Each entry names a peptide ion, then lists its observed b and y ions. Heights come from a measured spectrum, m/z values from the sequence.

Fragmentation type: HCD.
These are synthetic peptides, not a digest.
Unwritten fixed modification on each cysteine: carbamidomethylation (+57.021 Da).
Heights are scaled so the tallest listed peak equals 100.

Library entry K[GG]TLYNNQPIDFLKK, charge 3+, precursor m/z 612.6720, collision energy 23
147.113 4 y1
275.208 3 y2
344.193 7 b2
367.695 3 b5++
424.717 32 b6++
430.766 36 y7++
457.277 8 b3
488.746 27 b7++
494.795 2 y8++
535.360 5 y4
537.272 3 b8++
551.816 5 y9++
608.838 4 y10++
620.340 10 b4
650.387 9 y5
651.328 2 b10++
690.370 6 y11++
734.383 15 b5
746.912 14 y12++
763.471 6 y6
781.404 1 b12++
797.435 6 y13++
845.452 1 b13++
848.426 12 b6
860.524 100 y7
976.485 11 b7
988.583 1 y8

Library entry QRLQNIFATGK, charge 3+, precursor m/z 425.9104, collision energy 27
147.113 9 y1
204.134 21 y2
262.147 5 y5++
263.658 7 b4++
285.167 5 b2
305.182 34 y3
318.689 1 y6++
320.680 19 b5++
376.219 52 y4
377.222 12 b6++
398.251 7 b3
523.287 100 y5
526.310 20 b4
574.333 3 y10++
636.372 9 y6
640.353 72 b5
750.414 6 y7
753.437 10 b6

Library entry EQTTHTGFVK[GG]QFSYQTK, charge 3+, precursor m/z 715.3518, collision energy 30
147.113 19 y1
248.160 30 y2
258.108 17 b2
376.219 14 y3
539.282 23 y4
572.293 37 y8++
597.263 7 b5
621.828 8 y9++
622.307 10 b10++
626.314 70 y5
698.310 8 b6
755.332 16 b7
773.383 100 y6
774.396 28 y12++
803.386 4 b13++
842.926 15 y13++
893.450 10 y14++
901.441 74 y7
902.400 45 b8
943.973 25 y15++
1001.469 52 b9
1143.579 27 y8
1242.648 6 y9
1243.607 8 b10

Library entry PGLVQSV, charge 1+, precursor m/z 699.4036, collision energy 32
118.086 5 y1
155.081 28 b2
205.118 2 y2
268.166 100 b3
333.177 13 y3
367.234 47 b4
432.245 4 y4
495.293 24 b5
582.325 13 b6

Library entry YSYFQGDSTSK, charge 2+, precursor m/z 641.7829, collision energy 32
147.113 29 y1
234.145 56 y2
251.103 54 b2
335.193 6 y3
414.166 27 b3
422.225 23 y4
537.251 7 y5
594.273 60 y6
722.332 47 y7
869.400 100 y8
1032.463 73 y9

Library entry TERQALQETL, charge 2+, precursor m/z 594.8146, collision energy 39
132.102 33 y1
231.098 14 b2
233.150 44 y2
293.651 7 b5++
350.193 4 b6++
387.199 23 b3
414.222 4 b7++
478.743 3 b8++
515.257 19 b4
586.294 73 b5
699.378 100 b6
827.437 70 b7
956.480 40 b8
958.532 3 y8
1057.527 3 b9

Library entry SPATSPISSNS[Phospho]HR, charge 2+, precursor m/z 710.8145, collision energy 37
175.119 61 y1
185.092 100 b2
256.129 76 b3
312.178 49 y2
357.177 51 b4
444.209 10 b5
489.214 11 y8++
767.283 23 y6
977.420 53 y8
1064.452 13 y9

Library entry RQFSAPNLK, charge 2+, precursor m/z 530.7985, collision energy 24
147.113 48 y1
260.197 25 y2
285.167 1 b2
344.182 10 b6++
374.240 2 y3
401.204 10 b7++
432.235 2 b3
457.746 10 b8++
471.293 27 y4
519.267 8 b4
542.330 4 y5
590.305 80 b5
629.362 2 y6
687.357 2 b6
801.400 100 b7
904.489 10 y8
914.484 66 b8